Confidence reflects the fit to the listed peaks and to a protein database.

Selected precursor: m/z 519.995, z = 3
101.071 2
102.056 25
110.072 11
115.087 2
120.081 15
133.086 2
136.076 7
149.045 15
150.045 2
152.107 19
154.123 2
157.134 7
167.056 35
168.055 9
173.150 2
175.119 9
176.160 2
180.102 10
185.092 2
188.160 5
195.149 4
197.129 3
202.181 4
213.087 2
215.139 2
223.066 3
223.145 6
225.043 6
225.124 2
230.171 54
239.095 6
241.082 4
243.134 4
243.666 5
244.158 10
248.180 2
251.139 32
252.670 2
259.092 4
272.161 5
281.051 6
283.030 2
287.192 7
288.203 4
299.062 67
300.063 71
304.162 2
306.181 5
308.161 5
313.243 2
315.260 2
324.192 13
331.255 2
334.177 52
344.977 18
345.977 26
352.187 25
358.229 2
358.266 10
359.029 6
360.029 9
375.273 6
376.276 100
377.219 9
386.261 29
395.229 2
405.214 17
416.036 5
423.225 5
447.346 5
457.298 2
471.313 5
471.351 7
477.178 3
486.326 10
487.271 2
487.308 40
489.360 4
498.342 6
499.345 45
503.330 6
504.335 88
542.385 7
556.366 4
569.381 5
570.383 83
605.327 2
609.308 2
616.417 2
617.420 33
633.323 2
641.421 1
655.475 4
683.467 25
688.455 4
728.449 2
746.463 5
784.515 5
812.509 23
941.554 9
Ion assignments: Q immonium (101.07); E immonium (102.06); intact tag (230.17); y2-NH3^2 (244.16); y2^2 (252.67); b1 (287.19); a2 (358.27); y1 (376.28); b2 (386.26); a3 (471.35); y2-H2O (486.33); y2-NH3 (487.31); b3 (499.35); y2 (504.34); a4 (542.39); b4 (570.38); y3 (617.42); a5 (655.48); b5 (683.47); y4-H2O (728.45); y4 (746.46); a6 (784.52); b6 (812.51); b7 (941.55)
Match: (tmt)-GVLALEELQK(tmt), 99%
Modified residues: a TMT 6/10/11-plex tag on the N-terminus and a TMT 6/10/11-plex tag on K10
Elemental formula: C65[13C]8H126N14[15N]2O20
Matched intensity: 48%
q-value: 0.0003
From protein: Chloride channel protein 1 (Clcn1, Q64347)
Organism: Mus musculus
Precursor neutral mass: 1556.963 Da
Order not fixed by the main ion series: none

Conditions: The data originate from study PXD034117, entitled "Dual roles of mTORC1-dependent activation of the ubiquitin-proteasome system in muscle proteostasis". Material from Mus musculus was analysed. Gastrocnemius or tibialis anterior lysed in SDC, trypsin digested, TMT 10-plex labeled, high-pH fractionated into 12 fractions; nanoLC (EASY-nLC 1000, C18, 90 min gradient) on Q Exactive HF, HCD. Sample conditions: material: skeletal muscle. Protease used: trypsin. These spectra were measured on Q Exactive HF.